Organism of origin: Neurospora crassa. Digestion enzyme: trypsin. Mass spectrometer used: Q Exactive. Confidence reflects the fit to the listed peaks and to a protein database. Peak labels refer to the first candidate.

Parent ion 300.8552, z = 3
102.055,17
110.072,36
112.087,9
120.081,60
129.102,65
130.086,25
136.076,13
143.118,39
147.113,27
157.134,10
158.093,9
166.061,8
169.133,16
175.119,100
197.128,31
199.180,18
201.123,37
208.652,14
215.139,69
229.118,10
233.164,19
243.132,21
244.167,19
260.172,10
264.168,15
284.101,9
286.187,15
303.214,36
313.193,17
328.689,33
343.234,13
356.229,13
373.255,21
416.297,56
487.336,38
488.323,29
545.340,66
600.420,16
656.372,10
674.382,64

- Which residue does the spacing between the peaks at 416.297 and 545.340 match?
  The distance between the peaks is 129.043, which fits the residue mass of glutamate (E), 129.043.

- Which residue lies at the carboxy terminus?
  Arginine, R.

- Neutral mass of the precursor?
  First m/z − 1.00728, then × 3: 899.544 Da.

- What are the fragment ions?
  {"y1": 175.12, "y2": 303.21, "y3": 416.30, "y3 2+": 208.65, "y4": 545.34, "y5": 674.38, "y1-NH3": 158.09, "y2-NH3": 286.19, "y4-H2O 2+": 264.17, "y5-H2O": 656.37, "y5-H2O 2+": 328.69, "a2": 199.18, "immonium E": 102.06, "immonium R-NH3": 112.09}

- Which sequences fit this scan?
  {"LLEELKR": "high", "ILEELKR": "very low"}

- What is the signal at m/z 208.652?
  The peak at m/z 208.652 belongs to y3 2+, i.e. the last 3 residues (LKR), charge 2+.

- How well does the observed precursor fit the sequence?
  Referenced to the computed m/z of 300.8553, the error is -0.3 ppm.